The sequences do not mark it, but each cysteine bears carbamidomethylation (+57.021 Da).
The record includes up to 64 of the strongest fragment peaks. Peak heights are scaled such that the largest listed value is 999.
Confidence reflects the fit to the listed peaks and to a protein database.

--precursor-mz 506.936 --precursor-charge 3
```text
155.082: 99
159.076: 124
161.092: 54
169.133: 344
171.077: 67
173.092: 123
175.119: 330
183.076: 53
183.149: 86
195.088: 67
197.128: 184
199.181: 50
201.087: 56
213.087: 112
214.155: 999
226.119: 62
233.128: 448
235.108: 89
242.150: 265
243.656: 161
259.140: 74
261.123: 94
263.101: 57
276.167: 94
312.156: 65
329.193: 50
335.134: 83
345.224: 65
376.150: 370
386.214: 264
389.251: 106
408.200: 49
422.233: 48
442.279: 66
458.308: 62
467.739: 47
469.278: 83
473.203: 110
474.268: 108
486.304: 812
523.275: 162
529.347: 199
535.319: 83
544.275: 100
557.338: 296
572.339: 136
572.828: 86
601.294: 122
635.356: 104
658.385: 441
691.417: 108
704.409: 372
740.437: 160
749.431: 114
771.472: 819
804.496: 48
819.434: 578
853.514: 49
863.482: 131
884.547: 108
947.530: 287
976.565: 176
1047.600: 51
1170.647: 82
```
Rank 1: PYDPVKDFAPITR
Confidence: 99%
Modified residues: none
Theoretical neutral mass: 1517.7878 Da
Share of listed intensity explained: 39%
Bond coverage: 11 of 12
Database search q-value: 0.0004
Protein match: Extra-cytoplasmic Solute Receptor (bug, Q1LH33)
Protein positions: 119-131
Precursor neutral mass: 1517.786 Da
Termini: one end was not made by the enzyme
Order not fixed by the main ion series: P1-Y2
Ion assignments: 486.304: y4 | 819.434: y7 | 233.128: a2 | 704.409: y6 | 376.150: b3 | 175.119: y1 | 557.338: y5 | 947.530: y8 | 243.656: y4++ | 473.203: b4 | 474.268: y8++ | 389.251: y3 | 276.167: y2 | 261.123: b2 | 469.278: y4-NH3 | 259.140: y2-NH3 | 312.156: int. DPV | 408.200: b7++

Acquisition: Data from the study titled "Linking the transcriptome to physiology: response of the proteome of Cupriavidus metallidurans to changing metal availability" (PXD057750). Sample source (organism): Cupriavidus metallidurans CH34. Cupriavidus metallidurans CH34 and its plasmid-free derivative AE104 were challenged with a toxic metal mix or starved of metals with EDTA and compared with untreated controls. Label-free bottom-up proteomics measured the proteome changes after 3 hours (1.5 cell duplications), in soluble and membrane fractions. The sample: medium: Tris-buffered mineral salt medium with sodium gluconate. The protein sample was treated with trypsin for digestion. Spectra were recorded on Orbitrap Exploris 480 using HCD fragmentation.